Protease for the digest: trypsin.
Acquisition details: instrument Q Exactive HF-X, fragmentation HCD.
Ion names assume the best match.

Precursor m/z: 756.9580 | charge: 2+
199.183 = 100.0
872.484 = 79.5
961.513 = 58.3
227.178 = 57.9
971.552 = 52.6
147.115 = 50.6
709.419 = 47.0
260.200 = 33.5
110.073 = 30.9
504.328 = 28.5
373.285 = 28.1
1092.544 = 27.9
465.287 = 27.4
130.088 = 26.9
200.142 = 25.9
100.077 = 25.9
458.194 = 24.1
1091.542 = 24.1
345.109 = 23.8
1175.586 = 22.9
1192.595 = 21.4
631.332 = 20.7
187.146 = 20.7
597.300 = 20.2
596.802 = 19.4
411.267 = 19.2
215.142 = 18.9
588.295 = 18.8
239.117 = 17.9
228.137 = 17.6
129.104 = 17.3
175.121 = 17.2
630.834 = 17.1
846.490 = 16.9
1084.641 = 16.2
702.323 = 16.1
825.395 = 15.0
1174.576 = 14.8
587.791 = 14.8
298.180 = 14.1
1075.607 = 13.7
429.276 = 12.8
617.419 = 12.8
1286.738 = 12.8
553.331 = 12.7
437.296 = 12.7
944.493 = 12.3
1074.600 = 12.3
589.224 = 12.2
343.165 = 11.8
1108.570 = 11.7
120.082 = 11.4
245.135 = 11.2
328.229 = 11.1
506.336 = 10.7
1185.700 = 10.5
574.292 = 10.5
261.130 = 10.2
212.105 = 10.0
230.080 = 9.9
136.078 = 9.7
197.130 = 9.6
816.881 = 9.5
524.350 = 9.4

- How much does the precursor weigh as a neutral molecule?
  1511.901 Da, calculated as (m/z − 1.00728) × 2.

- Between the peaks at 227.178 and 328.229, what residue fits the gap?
  Observed 101.051, residue mass 101.048, matched to threonine (T).

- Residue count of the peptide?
  Number of residues: 13.

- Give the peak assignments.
  110.073 Imm-H, 136.078 Imm-Y, 175.121 y1, 199.183 a2, 227.178 b2, 328.229 b3, 411.267 b4-H2O, 429.276 b4, 524.350 b5-H2O, 553.331 y4, 709.419 y6, 872.484 y7, 971.552 y8, 1084.641 y9, 1286.738 y11

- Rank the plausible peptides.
  LLTTLVYGVIQHR
P(correct): 0.99
Alternatives: nothing close

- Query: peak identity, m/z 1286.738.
  The ion observed at m/z 1286.738 is y11. It represents the last 11 residues (TTLVYGVIQHR), charge 1+.

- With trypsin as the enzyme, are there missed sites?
  The peptide contains none.

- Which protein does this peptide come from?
  16S rRNA (cytosine(967)-C(5))-methyltransferase (rsmB, A0AB35FYH1, Leuconostoc gelidum), residues 48 to 60 (shared; other genes: 2).

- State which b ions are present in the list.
  b2, b3 and b4.